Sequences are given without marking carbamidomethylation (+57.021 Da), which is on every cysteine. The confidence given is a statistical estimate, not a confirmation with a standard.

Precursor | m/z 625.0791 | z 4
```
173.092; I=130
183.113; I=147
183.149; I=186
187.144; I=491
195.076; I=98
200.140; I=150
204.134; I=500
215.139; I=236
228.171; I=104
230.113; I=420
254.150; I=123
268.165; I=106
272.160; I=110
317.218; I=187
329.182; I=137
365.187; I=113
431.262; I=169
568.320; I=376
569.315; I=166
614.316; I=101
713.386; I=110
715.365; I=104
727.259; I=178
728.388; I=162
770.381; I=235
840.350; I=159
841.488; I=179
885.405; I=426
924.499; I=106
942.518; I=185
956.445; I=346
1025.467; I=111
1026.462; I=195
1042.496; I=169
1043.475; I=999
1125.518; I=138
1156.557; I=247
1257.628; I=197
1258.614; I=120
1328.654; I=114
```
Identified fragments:
* 204.134 = y(2) +GK
* 317.218 = y(3) +I
* 431.262 = y(4) +N
* 568.320 = y(5) +H
* 770.381 = y(7) +SD
* 885.405 = y(8) +N[Deamidated]
* 956.445 = y(9) +A
* 1043.475 = y(10) +S
* 1156.557 = y(11) +I
* 1328.654 = y(13) +AT
* 228.171 = b(2) +KV
* 728.388 = b(7)
* 841.488 = b(8) +I
* 942.518 = b(9) +T
* 1025.467 = y(10)-H2O
* 1026.462 = y(10)-NH3
* 268.165 = b(3)-NH3
* 173.092 = AT internal
* 187.144 = IT-CO internal
* 215.139 = IT internal
* 230.113 = TQ internal
* 254.150 = VAT-H2O internal
* 272.160 = VAT internal
* 329.182 = TQV internal
Best candidate: KVGGKEEITQVATISAN[Deamidated]SDHNIGK
Reliability: firm
Elemental formula: C105H177N31O39; Monoisotopic mass: 2496.2820 Da; Precursor mass error: +2.1 ppm; Explained intensity: 74%; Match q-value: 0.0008; Protein's organism: Helicobacter pylori; Order not fixed by the main ion series: K1-V2, G3-E7, Q10-V11, A12-T13, S18-D19, G23-K24

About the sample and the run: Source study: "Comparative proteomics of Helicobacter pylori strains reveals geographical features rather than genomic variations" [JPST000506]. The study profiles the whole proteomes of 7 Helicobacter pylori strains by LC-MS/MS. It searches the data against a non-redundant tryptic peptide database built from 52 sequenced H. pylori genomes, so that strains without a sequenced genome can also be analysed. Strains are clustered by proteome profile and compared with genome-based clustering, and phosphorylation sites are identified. Recorded for this sample: organism: Helicobacter pylori. Digested with trypsin.